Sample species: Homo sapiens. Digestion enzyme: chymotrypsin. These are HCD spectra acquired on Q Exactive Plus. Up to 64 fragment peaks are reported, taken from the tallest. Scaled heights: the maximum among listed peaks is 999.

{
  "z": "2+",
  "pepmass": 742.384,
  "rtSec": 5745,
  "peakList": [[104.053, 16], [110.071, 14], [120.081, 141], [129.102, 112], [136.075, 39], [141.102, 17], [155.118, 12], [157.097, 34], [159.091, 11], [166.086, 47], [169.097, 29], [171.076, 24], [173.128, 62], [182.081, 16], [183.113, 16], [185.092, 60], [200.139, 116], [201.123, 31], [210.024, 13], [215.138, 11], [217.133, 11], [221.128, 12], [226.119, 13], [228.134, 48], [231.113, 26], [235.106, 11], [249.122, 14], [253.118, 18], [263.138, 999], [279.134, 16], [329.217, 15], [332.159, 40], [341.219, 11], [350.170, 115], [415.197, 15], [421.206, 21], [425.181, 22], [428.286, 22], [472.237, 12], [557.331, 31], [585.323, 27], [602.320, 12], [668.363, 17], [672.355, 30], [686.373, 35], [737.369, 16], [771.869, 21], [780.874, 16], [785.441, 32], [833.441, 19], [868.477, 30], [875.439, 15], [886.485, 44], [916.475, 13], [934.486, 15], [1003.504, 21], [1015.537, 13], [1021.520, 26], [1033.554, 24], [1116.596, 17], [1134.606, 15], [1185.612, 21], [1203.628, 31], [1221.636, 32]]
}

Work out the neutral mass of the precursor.
Taking the proton mass 1.00728 off the m/z and then multiplying by 2 gives 1482.753 Da.

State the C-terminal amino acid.
F (phenylalanine).

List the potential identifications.
TVKVEDLTFTSPF [confident]

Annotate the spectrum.
* 120.08 = imm. F
* 157.10 = internal SP-CO
* 166.09 = y1
* 173.13 = a2
* 183.11 = b2-H2O
* 185.09 = internal SP
* 201.12 = b2
* 215.14 = internal LT
* 221.13 = internal TF-CO
* 231.11 = internal TF-H2O
* 249.12 = internal TF
* 263.14 = y2
* 329.22 = b3
* 332.16 = y3-H2O
* 350.17 = y3
* 428.29 = b4
* 472.24 = internal KVED
* 557.33 = b5
* 602.32 = b11-H2O^2+
* 672.36 = b6
* 785.44 = b7
* 868.48 = b8-H2O
* 886.49 = b8
* 1015.54 = b9-H2O
* 1033.55 = b9
* 1116.60 = b10-H2O
* 1134.61 = b10
* 1203.63 = b11-H2O
* 1221.64 = b11

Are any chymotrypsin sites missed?
missed=2; after L7 and F9.